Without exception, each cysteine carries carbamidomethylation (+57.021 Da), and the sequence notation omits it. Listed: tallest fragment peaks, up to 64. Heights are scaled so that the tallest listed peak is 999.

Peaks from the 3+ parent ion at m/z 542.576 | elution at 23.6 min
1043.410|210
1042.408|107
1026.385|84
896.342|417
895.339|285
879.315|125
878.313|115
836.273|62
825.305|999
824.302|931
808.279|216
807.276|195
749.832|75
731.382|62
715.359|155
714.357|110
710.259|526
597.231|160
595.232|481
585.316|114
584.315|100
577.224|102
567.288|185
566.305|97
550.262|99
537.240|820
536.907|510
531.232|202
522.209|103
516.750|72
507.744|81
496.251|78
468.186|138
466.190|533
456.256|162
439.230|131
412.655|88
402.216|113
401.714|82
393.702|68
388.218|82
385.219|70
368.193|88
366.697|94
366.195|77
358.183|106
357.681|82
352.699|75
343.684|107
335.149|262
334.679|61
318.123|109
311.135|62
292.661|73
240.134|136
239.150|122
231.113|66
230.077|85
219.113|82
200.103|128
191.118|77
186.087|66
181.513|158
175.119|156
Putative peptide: QKQAQFANDEMCR (99%)
Chemical formula: C65H104N22O23S2
Intensity explained: 52%
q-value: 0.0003
From protein: Methylthioribose-1-phosphate isomerase (CHLRE_16g673550v5, A0A2K3CVJ1)
Species: Chlamydomonas reinhardtii
Measured neutral mass: 1624.706 Da
Labelled peaks: [(175.119, "y1"), (186.087, "internal AN"), (191.118, "internal FA-CO"), (200.103, "internal QA"), (219.113, "internal FA"), (230.077, "internal ND"), (239.150, "b2-H2O"), (240.134, "b2-NH3"), (292.661, "b5 2+"), (318.123, "y2-NH3"), (335.149, "y2"), (357.681, "b6-NH3 2+"), (366.195, "b6 2+"), (368.193, "b3-NH3"), (385.219, "b3"), (401.714, "b7 2+"), (412.655, "y6 2+"), (439.230, "b4-NH3"), (456.256, "b4"), (466.190, "y3"), (566.305, "b5-H2O"), (567.288, "b5-NH3"), (577.224, "y4-H2O"), (584.315, "b5"), (595.232, "y4"), (710.259, "y5"), (714.357, "b6-NH3"), (731.382, "b6"), (807.276, "y6-NH3"), (824.302, "y6"), (878.313, "y7-NH3"), (879.315, "y7-NH3 isotope"), (895.339, "y7"), (1042.408, "y8")]

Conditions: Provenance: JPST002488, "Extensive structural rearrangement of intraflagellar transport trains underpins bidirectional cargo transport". organism=Chlamydomonas reinhardtii. Experimental condition: strain: CC-4422 (dhc1b-3, mt+); genotype: dhc1b-3 temperature-sensitive dynein-2 heavy chain mutant; material: cilia; treatment: 34 °C for 10 hours, in situ DSSO cross-linking; medium: Tris-acetate-phosphate (TAP); extract: DSSO cross-linked peptides, size exclusion chromatography fraction; fraction: SEC B12. The proteins were cleaved with trypsin. The experiment used Orbitrap Eclipse as its mass spectrometer.